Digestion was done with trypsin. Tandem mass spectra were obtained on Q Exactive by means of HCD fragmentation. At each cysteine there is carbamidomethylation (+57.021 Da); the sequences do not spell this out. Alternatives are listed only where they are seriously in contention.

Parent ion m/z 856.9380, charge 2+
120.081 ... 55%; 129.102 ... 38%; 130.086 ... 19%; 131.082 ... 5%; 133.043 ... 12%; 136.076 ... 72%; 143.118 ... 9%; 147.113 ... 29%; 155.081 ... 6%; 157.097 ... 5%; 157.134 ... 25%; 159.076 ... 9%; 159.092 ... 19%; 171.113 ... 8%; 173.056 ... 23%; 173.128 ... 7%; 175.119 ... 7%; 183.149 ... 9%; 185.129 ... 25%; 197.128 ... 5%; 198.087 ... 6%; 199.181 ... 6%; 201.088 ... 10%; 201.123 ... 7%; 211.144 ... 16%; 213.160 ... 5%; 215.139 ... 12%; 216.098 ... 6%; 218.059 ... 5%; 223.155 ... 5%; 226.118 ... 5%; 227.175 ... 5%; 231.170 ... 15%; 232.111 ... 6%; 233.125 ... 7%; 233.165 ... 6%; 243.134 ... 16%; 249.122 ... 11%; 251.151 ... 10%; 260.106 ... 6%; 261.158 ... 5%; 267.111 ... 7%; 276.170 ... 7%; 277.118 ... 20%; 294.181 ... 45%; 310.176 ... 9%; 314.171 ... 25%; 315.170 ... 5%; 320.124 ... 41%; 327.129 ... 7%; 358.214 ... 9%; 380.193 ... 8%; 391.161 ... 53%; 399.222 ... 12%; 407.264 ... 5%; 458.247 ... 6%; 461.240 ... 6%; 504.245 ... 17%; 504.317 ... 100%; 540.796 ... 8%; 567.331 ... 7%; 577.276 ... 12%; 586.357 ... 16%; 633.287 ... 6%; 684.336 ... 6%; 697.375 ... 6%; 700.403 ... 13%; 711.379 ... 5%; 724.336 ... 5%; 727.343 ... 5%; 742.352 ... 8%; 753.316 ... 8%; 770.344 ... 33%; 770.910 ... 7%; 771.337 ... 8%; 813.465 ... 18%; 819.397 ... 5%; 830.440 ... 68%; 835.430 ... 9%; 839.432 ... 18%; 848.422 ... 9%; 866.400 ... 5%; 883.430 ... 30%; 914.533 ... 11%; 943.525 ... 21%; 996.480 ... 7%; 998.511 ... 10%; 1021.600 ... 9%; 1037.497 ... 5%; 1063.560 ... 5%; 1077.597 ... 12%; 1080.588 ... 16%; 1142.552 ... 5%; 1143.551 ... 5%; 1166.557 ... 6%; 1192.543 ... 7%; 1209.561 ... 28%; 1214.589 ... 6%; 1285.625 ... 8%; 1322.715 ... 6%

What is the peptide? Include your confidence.
1. [Carbamyl]-EFALEHLPNDPLFK - 0.90

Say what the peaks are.
F immonium: 120.081
y1-H2O: 129.102
y1-NH3: 130.086
y1: 147.113
internal-AL-CO: 157.134
b1: 173.056
internal-LP-CO: 183.149
internal-AL: 185.129
internal-LP: 211.144
internal-LE-CO: 215.139
internal-HL-CO: 223.155
internal-LF-CO: 233.165
internal-LE: 243.134
internal-HL: 251.151
internal-LF: 261.158
internal-EH: 267.111
y2-H2O: 276.170
y2: 294.181
internal-ALE: 314.171
b2: 320.124
internal-PND: 327.129
internal-PLF: 358.214
internal-LEH: 380.193
b3: 391.161
y3: 407.264
internal-FALE: 461.240
b4: 504.245
y4: 504.317
y9++: 540.796
b5: 633.287
internal-PNDPLF: 684.336
y12++: 697.375
a6: 742.352
b6: 770.344
y13++: 770.910
y7: 830.440
precursor-NH3++: 848.422
b7: 883.430
y8: 943.525
y9-NH3: 1063.560
y9: 1080.588
b10: 1209.561
y11: 1322.715

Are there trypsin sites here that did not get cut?
None present.

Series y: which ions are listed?
y1, y2, y3, y4, y7, y8, y9, y11, y12 and y13.

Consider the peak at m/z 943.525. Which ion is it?
The signal at m/z 943.525 is annotated y8: the last 8 residues (LPNDPLFK), charge 1+.

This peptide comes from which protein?
Citrate synthase (NEMVEDRAFT_v1g82156, A7RI62), residues 330 to 343.